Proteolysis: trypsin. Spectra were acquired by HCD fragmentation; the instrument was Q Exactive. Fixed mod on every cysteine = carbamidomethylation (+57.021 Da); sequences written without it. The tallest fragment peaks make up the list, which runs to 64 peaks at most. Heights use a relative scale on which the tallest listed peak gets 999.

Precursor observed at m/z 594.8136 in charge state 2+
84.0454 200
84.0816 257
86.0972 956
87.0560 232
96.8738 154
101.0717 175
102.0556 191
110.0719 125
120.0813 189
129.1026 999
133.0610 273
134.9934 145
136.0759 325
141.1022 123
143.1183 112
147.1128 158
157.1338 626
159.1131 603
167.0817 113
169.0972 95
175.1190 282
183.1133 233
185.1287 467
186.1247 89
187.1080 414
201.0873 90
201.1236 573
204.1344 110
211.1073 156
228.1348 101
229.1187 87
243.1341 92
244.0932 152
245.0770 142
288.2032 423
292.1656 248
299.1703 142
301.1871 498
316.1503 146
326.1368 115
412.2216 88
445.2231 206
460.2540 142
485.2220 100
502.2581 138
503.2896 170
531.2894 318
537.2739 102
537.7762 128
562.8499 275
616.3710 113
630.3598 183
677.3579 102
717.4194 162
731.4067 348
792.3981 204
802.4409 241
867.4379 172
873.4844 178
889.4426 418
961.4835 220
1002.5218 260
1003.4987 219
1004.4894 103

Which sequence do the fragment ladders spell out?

A neutral mass of 1187.613 Da follows from the precursor at m/z 594.8136 with charge 2+.

Take water plus a proton (19.018) as the start and read the y series from the C-terminus:
y1 175.1190: +156.1012 = R
y2 288.2032: +113.0842 = L/I
y4 460.2540: +172.0508 = a gap, perhaps D + G
y5 531.2894: +71.0354 = A
y6 630.3598: +99.0704 = V
y7 731.4067: +101.0469 = T
y8 802.4409: +71.0342 = A
y9 873.4844: +71.0435 = A
y10 1002.5218: +129.0374 = E
Subtract the last y ion from the whole peptide (MH+): 186.10 = a gap, perhaps W, or S + V

Series: b; read from: N-terminus; start: a proton (1.007):
b2 187.1080: +186.1007 = a gap, perhaps S + V
b3 316.1503: +129.0423 = E

Partial sequence: <186.1007>EAATVA<172.0508>LR. I and L are not distinguished.

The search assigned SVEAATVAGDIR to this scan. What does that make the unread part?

186.1007: SV, 186.100 by calculation
172.0508: GD, 172.048 by calculation
The peptide's calculated mass is 1187.615 Da.

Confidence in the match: confident
Peak identities: y1+ (175.12), y2+ (288.20), y4+ (460.25), y5+ (531.29), y6+ (630.36), y7+ (731.41), y8+ (802.44), y9+ (873.48), y10+ (1002.52), b2+ (187.11), b3+ (316.15), b2-H2O+ (169.10), a2+ (159.11), internal-VAG (228.13), internal-AGD (244.09), imm(E-H2O) (84.05), imm(L/I) (86.10), imm(E) (102.06)